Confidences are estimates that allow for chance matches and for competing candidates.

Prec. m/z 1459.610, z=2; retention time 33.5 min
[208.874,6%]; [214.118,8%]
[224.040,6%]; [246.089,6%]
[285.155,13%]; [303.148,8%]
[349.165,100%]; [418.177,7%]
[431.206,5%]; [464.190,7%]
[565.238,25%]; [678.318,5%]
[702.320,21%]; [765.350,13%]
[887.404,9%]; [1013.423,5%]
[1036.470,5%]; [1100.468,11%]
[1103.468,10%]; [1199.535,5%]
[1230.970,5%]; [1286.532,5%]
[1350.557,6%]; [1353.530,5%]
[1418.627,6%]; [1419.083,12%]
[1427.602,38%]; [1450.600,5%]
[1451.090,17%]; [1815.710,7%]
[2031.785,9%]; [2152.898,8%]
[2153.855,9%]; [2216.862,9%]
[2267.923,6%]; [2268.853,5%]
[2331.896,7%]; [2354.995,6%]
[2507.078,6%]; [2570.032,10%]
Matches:
- NVAC(pam)KN(deam)GQTNC(pam)YQSYSTM(ox)SITDC(pam)R as its M+1 isotope (confidence 90%)
Formula: C116H185N35O45S4 | Theoretical neutral mass: 2916.2147 Da | Species: Bos taurus | Residues whose order the peaks leave open: N1-V2, C4-N6, G7-Q8, T9-N10, C11-Q13, S14-Y15, T17-M18, C23-R24
Fragment ions:
214.118  b2
246.089  int AC(pam)
285.155  b3
303.148  int C(pam)K
349.165  y2
464.190  y3
565.238  y4
678.318  y5
702.320  b6
765.350  y6
887.404  b8
1013.423  y8
1036.470  y9-64
1100.468  y9
1199.535  y10-64
1350.557  y11
1450.600  p-17^2+
1451.090  p-17^2+ isotope
1815.710  y14
2152.898  b18

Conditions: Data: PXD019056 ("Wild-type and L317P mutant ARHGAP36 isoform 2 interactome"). In terms of species, the sample is from Mus musculus. Experimental condition: strain: NIH-3T3; material: fibroblast cells; treatment: retroviral transduction of ARHGAP36-LAP; time: 24 hours after transduction; medium: DMEM with 10% calf serum; extract: LAP tandem affinity purification (anti-GFP and S-protein beads), on-bead digest. Digestion of the proteins employed trypsin.